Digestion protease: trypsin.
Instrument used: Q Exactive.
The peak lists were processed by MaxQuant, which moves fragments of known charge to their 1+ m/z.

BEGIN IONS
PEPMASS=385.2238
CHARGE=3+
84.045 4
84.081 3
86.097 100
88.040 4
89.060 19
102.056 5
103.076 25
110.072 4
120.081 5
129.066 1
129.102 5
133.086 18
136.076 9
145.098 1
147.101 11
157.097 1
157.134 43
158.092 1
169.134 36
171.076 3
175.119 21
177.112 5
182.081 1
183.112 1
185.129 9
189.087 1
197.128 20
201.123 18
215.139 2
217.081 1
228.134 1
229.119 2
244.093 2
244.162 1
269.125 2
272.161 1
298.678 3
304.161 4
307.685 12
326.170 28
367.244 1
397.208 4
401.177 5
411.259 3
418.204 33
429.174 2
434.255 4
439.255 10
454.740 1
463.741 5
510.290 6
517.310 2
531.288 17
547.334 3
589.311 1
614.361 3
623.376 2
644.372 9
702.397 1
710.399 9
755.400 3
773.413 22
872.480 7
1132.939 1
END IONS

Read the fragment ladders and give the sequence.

Precursor record: m/z 385.2238 | charge 3+ | neutral mass 1152.650 Da.

The y-ion series, read from the C-terminus, with a start of 19.018 (water plus a proton):
y1 175.119: +156.101 = R
y2 304.161: +129.042 = E
y3 418.204: +114.043 = N
y4 531.288: +113.084 = L/I
y5 644.372: +113.084 = L/I
y6 773.413: +129.041 = E
y7 872.480: +99.067 = V
Gap from the last y ion to MH+: 281.18 = an unresolved gap

Reading the b ions from the N-terminus, with a proton (1.007) as the start:
b2 185.129: +184.122 = possibly A + L/I
b(n) 510.290: +325.161 = an unresolved gap
b(n) 623.376: +113.086 = L/I

Given the precursor mass, the b ion at 185.129 and the y ion at 872.480 break bonds that are 97.06 apart: P

From these steps alone: [184.122 Da]PVELLNER. Leu and Ile weigh the same, so both are written L.

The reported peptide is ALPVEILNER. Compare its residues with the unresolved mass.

184.122 = AL (calculated 184.121)
Whole peptide: calculated 1152.650 Da, measured 1152.650.

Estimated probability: 0.99
Identified fragments: 84.045 -> E-H2O immonium, 86.097 -> L/I immonium, 102.056 -> E immonium, 157.134 -> a2, 158.092 -> y1-NH3, 169.134 -> internal-PV-CO, 175.119 -> y1, 185.129 -> b2, 197.128 -> internal-PV, 201.123 -> internal-VE-CO, 228.134 -> internal-LN, 229.119 -> internal-VE, 244.093 -> internal-NE, 304.161 -> y2, 326.170 -> internal-PVE, 401.177 -> y3-NH3, 418.204 -> y3, 439.255 -> internal-LPVE, 510.290 -> b5, 531.288 -> y4, 623.376 -> b6, 644.372 -> y5, 755.400 -> y6-H2O, 773.413 -> y6, 872.480 -> y7